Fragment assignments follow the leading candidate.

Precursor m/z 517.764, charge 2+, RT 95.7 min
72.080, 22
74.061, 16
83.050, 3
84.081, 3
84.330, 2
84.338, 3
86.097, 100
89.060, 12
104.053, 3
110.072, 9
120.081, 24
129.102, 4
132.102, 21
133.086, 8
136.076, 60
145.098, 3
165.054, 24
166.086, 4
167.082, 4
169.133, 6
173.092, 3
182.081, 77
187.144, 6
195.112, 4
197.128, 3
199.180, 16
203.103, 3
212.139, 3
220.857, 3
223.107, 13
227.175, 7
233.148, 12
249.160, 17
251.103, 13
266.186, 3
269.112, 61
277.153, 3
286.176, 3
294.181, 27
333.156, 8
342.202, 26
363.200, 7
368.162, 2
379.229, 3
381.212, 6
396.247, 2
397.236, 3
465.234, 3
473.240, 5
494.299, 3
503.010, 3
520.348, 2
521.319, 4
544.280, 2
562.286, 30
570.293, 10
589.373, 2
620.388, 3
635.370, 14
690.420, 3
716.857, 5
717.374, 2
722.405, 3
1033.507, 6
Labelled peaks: 182.08: y1 +Y | 269.11: y2 +S | 465.23: y4 +PV | 562.29: y5 +P | 227.18: b2 +LL | 342.20: b3 +D | 473.24: b4 +M | 570.29: b5 +P | 251.10: y2-H2O | 544.28: y5-H2O | 199.18: a2 | 169.13: int PV-CO | 195.11: int PP | 197.13: int PV | 294.18: int PPV | 381.21: int PPVS | 72.08: imm(V) | 86.10: imm(L/I) | 104.05: imm(M) | 136.08: imm(Y)
Top candidate: LLDMPPVSY
Reliability: 0.99
Next best: none found
Modified residues: none | Calculated monoisotopic mass: 1033.5154 Da | Matched intensity: 63% | Cleavages seen: 6 of 8 | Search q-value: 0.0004 | Source protein: SPRY domain-containing SOCS box protein 1 (SPSB1, Q96BD6)

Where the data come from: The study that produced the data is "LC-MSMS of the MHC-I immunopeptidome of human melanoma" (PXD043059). The material is from Homo sapiens. Sample details: extract: MHC class I immunoprecipitated peptides. Note that the peptides were measured with no protease digestion. MS/MS acquired on orbitrap.